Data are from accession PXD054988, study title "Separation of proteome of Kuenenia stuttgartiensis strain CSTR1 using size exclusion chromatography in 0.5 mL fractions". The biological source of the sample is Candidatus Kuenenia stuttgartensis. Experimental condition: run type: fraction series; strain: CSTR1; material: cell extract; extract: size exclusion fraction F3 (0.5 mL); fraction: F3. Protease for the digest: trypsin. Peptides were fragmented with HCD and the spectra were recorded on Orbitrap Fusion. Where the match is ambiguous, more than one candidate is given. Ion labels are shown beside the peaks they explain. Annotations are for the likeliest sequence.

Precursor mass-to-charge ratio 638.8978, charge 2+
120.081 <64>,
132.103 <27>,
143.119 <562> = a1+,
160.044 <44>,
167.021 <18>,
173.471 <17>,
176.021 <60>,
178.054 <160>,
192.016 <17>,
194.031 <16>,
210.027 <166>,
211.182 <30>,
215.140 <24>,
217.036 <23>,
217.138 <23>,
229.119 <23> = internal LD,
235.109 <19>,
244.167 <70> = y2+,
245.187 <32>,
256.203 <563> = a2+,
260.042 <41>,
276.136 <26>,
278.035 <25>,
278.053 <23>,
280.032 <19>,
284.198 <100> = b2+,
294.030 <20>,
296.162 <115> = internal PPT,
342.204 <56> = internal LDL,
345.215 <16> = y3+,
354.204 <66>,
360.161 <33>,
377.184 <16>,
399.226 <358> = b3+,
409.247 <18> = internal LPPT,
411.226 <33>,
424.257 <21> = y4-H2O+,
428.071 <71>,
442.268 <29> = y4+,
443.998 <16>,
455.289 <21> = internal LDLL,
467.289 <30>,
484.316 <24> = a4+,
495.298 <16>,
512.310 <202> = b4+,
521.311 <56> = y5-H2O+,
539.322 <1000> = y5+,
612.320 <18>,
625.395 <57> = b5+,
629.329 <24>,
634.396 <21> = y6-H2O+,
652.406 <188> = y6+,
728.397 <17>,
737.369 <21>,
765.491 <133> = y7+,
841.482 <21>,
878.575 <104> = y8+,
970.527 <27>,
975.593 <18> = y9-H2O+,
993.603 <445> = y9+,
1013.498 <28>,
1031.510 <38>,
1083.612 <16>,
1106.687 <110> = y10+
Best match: (cam)-LLDLLLPPTPK, very likely, 90%
Mods: carbamidomethylation on the N-terminus; Theoretical neutral mass: 1275.7802 Da; Intensity explained: 76%; Bond coverage: 9 of 10; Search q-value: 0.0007; Stretches of unproven order: P10-K11